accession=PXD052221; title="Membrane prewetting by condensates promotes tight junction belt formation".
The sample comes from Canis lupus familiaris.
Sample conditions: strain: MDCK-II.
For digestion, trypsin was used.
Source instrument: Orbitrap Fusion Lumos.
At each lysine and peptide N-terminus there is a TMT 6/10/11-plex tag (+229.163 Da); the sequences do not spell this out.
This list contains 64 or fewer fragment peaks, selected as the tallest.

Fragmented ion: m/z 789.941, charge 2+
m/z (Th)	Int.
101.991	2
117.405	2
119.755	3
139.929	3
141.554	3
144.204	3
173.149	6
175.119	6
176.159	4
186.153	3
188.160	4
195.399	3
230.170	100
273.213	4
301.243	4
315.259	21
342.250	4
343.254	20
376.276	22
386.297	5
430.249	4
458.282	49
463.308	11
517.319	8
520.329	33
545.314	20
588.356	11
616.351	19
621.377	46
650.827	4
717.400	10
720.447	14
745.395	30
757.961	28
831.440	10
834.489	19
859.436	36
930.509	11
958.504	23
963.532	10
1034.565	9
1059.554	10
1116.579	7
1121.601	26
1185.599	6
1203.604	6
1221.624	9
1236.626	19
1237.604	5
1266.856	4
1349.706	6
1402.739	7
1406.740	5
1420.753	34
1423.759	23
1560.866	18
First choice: LDSAENVTGSK - 0.99
Elemental formula: C61[13C]8H117N15[15N]2O24 | Theoretical neutral mass: 1577.8666 Da | Backbone bonds with an ion: 10 of 10 | Observed mass: 1577.867 Da | Residues the ladder does not order: none
Fragment matches: 230.170 (tag ion), 315.259 (a1), 343.254 (b1), 376.276 (y1), 458.282 (b2), 463.308 (y2), 517.319 (a3), 520.329 (y3), 545.314 (b3), 588.356 (a4), 616.351 (b4), 621.377 (y4), 717.400 (a5), 720.447 (y5), 745.395 (b5), 831.440 (a6), 834.489 (y6), 859.436 (b6), 930.509 (a7), 958.504 (b7), 963.532 (y7), 1034.565 (y8), 1059.554 (b8), 1116.579 (b9), 1121.601 (y9), 1185.599 (b10-H2O), 1203.604 (b10), 1236.626 (y10)